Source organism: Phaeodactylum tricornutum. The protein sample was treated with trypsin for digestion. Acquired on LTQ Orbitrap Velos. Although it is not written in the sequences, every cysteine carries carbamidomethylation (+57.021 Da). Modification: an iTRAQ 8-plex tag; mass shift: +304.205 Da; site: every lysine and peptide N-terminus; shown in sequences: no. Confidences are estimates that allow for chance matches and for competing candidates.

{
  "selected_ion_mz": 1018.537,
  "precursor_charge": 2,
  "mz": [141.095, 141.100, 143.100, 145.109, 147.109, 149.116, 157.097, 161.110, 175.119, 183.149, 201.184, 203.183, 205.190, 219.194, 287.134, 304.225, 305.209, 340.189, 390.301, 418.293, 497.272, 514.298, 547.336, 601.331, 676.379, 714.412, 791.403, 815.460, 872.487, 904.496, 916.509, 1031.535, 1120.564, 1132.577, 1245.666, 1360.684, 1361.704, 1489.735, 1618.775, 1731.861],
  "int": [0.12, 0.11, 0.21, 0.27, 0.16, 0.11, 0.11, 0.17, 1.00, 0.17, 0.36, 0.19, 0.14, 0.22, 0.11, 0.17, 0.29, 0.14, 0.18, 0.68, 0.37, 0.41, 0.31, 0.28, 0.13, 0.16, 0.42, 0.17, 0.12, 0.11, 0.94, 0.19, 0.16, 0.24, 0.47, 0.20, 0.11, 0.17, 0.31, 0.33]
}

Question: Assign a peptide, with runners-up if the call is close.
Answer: IEEDLTDTTLSPLER - 99%

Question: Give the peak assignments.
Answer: y1 at 175.119 | y4 at 514.298 | y5 at 601.331 | y6 at 714.412 | y7 at 815.460 | y8 at 916.509 | y9 at 1031.535 | y10 at 1132.577 | y11 at 1245.666 | y12 at 1360.684 | y13 at 1489.735 | y14 at 1618.775 | b1 at 418.293 | b2 at 547.336 | b3 at 676.379 | b4 at 791.403 | b5 at 904.496 | b7 at 1120.564 | y2-NH3 at 287.134 | y4-NH3 at 497.272 | a1 at 390.301 | intact tag at 305.209

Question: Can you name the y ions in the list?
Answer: y1, y4, y5, y6, y7, y8, y9, y10, y11, y12, y13 and y14.

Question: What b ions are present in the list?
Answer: b1, b2, b3, b4, b5 and b7.